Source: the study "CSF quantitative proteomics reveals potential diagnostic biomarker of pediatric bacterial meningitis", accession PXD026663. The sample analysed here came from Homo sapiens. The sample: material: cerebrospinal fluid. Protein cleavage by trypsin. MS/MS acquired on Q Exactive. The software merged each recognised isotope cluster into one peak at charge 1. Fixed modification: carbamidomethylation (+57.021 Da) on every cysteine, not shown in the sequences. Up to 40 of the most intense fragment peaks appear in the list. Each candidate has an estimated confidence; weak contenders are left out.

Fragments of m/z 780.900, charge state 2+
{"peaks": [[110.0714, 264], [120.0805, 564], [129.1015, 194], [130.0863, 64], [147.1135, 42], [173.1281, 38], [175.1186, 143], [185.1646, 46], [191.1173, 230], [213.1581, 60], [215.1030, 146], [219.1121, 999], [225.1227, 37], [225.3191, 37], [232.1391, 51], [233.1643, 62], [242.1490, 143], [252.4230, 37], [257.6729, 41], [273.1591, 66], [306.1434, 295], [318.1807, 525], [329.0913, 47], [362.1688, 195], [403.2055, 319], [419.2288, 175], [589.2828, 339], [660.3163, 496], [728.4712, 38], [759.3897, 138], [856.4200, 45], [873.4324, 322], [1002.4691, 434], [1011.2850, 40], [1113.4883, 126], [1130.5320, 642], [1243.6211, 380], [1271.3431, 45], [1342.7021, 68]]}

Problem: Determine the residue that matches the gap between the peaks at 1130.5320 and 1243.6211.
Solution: The observed gap, 113.0891, agrees with the residue mass of leucine or isoleucine (L/I), 113.0841.

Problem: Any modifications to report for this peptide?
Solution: None.

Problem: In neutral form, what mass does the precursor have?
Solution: Applying (m/z − 1.00728) × 2 yields 1559.785 Da.

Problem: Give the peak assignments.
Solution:
175.1186 y1 +R
232.1391 y2 +G
403.2055 y4 +GN
589.2828 y5 +W
660.3163 y6 +A
759.3897 y7 +V
873.4324 y8 +N
1002.4691 y9 +E
1130.5320 y10 +Q
1243.6211 y11 +L
219.1121 b2 +FA
318.1807 b3 +V
191.1173 a2
185.1646 int. VL-CO
213.1581 int. VL
242.1490 int. LQ
120.0805 F immonium

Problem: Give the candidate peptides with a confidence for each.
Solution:
- FAVLQENVAWGNGR, probability 0.99

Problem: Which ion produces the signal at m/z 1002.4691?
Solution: Assignment for m/z 1002.4691: y9, i.e. the last 9 residues (ENVAWGNGR), charge 1+.

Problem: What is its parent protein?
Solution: IgGFc-binding protein (FCGBP, Q9Y6R7), residues 1291 to 1304.

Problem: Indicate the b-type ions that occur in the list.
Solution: b2 and b3.